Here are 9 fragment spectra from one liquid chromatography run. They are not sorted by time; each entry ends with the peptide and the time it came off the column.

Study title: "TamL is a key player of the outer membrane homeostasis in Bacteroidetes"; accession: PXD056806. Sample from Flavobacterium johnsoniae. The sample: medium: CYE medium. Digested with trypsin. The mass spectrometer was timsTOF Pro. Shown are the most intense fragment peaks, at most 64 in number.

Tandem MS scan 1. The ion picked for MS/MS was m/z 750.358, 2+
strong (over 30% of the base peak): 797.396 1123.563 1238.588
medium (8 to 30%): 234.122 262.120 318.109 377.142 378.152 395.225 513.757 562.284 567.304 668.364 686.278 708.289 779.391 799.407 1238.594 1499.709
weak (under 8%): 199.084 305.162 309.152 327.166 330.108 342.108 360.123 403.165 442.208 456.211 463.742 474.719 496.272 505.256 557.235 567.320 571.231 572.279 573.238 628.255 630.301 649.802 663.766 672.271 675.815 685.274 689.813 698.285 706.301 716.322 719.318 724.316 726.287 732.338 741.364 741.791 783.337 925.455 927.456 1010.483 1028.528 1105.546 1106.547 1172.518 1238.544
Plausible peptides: {"NFDPTQETATTFK": "almost certain"}
Annotation:
mz,ion
395.225,y3
496.272,y4
567.320,y5
668.364,y6
797.396,y7
925.455,y8
513.757,y9^2
1123.563,y10
562.284,y10^2
1238.588,y11
262.120,b2
377.142,b3
779.391,y7-H2O
1105.546,y10-H2O
1106.547,y10-NH3
360.123,b3-NH3
557.235,b5-H2O
686.278,b6-NH3
234.122,a2
309.152,int(PTQ-H2O)
327.166,int(PTQ)
456.211,int(PTQE)
tR = 47.7 min

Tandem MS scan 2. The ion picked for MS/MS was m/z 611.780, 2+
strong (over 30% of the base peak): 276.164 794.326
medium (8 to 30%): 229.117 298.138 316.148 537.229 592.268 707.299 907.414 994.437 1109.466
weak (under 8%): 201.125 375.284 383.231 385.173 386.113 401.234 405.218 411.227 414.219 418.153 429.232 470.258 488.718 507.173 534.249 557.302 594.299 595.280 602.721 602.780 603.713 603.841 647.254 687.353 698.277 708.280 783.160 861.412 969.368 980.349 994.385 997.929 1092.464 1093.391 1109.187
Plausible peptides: {"IDSLSDSNDTR": "almost certain"}
Annotation:
mz,ion
276.164,y2
592.268,y5
707.299,y6
794.326,y7
907.414,y8
994.437,y9
1109.466,y10
229.117,b2
316.148,b3
429.232,b4
488.718,y9-H2O^2
298.138,b3-H2O
411.227,b4-H2O
201.125,a2
401.234,a4
602.780,precursor-H2O^2
418.153,int(SNDT)
tR = 13.9 min

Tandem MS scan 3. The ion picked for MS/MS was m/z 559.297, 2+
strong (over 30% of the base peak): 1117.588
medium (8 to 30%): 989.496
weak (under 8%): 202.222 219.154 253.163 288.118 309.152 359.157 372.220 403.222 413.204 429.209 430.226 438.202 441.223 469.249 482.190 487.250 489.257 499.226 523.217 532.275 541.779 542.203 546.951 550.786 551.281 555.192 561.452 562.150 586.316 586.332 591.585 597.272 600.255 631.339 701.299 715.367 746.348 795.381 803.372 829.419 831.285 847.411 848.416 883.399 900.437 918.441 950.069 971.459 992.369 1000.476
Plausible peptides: {"KAATDVENAAK": "almost certain"}
Annotation:
mz,ion
403.222,y4
532.275,y5
631.339,y6
847.411,y8
918.441,y9
989.496,y10
372.220,b4
487.250,b5
586.316,b6
715.367,b7
829.419,b8
900.437,b9
253.163,b3-H2O
469.249,b5-H2O
883.399,b9-NH3
550.786,precursor-NH3^2
288.118,int(ATD)
359.157,int(AATD)
tR = 7.0 min

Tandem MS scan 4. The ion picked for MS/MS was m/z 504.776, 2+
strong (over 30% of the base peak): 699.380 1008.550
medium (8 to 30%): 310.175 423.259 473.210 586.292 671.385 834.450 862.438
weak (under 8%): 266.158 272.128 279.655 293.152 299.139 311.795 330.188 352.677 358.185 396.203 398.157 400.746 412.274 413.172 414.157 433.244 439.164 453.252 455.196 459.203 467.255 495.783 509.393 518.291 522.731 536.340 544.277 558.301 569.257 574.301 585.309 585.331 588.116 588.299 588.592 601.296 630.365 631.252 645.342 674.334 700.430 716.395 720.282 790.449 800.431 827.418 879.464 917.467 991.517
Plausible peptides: {"SNRDIIYK": "almost certain"}
Annotation:
mz,ion
310.175,y2
423.259,y3
536.340,y4
358.185,b3
473.210,b4
586.292,b5
699.380,b6
862.438,b7
293.152,y2-NH3
790.449,y6-NH3
455.196,b4-H2O
330.188,a3
558.301,a5
671.385,a6
834.450,a7
1008.550,precursor
tR = 12.9 min

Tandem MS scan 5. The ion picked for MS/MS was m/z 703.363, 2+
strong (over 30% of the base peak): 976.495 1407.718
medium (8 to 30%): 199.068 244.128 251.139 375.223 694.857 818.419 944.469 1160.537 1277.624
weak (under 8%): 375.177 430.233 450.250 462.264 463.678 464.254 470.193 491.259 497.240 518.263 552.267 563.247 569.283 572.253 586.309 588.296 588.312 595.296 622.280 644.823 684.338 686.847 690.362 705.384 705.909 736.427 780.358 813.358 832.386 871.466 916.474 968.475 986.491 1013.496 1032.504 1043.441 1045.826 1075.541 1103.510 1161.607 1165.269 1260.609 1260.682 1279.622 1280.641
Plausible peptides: {"KDSVSANELSEVK": "almost certain"}
Annotation:
mz,ion
375.223,y3
462.264,y4
818.419,y7
976.495,y9
1277.624,y12
244.128,b2
430.233,b4
588.296,b6
944.469,b9
1160.537,b11
871.466,y8-H2O
1260.609,y12-NH3
684.338,b7-H2O
813.358,b8-H2O
1013.496,b10-H2O
572.253,b11-NH3^2
916.474,a9
694.857,precursor-NH3^2
tR = 24.7 min

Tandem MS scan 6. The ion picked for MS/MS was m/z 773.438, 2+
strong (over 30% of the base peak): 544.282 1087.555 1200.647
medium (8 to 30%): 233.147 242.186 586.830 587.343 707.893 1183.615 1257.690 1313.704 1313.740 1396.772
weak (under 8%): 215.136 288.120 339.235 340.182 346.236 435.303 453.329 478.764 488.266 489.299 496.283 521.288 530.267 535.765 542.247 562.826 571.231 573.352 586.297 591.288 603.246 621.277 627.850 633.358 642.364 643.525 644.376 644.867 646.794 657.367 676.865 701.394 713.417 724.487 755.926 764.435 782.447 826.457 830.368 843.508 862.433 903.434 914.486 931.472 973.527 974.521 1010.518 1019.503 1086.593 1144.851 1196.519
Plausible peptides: {"LKPLEMNFNIITI": "almost certain"}
Annotation:
mz,ion
233.147,y2
346.236,y3
573.352,y5
242.186,b2
339.235,b3
826.457,b7
973.527,b8
1087.555,b9
544.282,b9^2
1200.647,b10
1313.740,b11
657.367,b11^2
707.893,b12^2
215.136,y2-H2O
435.303,b4-NH3
535.765,b9-NH3^2
1183.615,b10-NH3
1396.772,b12-H2O
764.435,precursor-H2O^2
tR = 81.0 min

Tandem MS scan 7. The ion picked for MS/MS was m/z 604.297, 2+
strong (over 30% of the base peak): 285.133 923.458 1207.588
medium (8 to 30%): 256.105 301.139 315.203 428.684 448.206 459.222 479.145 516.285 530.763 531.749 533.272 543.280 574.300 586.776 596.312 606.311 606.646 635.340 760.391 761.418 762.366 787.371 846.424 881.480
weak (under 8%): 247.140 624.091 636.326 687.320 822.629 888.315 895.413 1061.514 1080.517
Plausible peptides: {"FHYVSAGMPAK": "almost certain"}
Annotation:
mz,ion
315.203,y3
574.300,y6
760.391,y8
923.458,y9
530.763,y10^2
285.133,b2
448.206,b3
762.366,b7
687.320,b6-H2O
1207.588,precursor
tR = 28.9 min

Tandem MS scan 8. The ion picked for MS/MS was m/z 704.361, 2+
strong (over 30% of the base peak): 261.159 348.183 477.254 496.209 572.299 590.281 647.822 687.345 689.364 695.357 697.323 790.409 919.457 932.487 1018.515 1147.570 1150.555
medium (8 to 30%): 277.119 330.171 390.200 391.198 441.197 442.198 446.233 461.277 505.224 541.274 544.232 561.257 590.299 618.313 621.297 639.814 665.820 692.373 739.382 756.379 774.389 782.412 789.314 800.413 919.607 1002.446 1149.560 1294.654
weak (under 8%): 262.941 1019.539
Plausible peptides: {"IFEVETVNQSNK": "almost certain"}
Annotation:
mz,ion
348.183,y3
590.281,y5
689.364,y6
790.409,y7
919.457,y8
1018.515,y9
647.822,y11^2
261.159,b2
390.200,b3
618.313,b5
932.487,b8
1147.570,b10
330.171,y3-H2O
800.413,b7-H2O
695.357,precursor-H2O^2
277.119,int(FE)
tR = 40.1 min

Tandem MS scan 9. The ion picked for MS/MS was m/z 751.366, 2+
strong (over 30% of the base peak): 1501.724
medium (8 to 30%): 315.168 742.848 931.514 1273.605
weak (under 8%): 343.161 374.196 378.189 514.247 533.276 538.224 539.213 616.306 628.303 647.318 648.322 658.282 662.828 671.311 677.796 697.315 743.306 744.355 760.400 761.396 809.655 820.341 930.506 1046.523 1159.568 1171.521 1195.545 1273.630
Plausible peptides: {"DLNNDGIINDKDR": "almost certain"}
Annotation:
mz,ion
533.276,y4
647.318,y5
760.400,y6
930.506,y8
1159.568,y10
1273.605,y11
343.161,b3
628.303,y11-H2O^2
1195.545,b11-NH3
315.168,a3
742.848,precursor-NH3^2
1501.724,precursor
tR = 26.3 min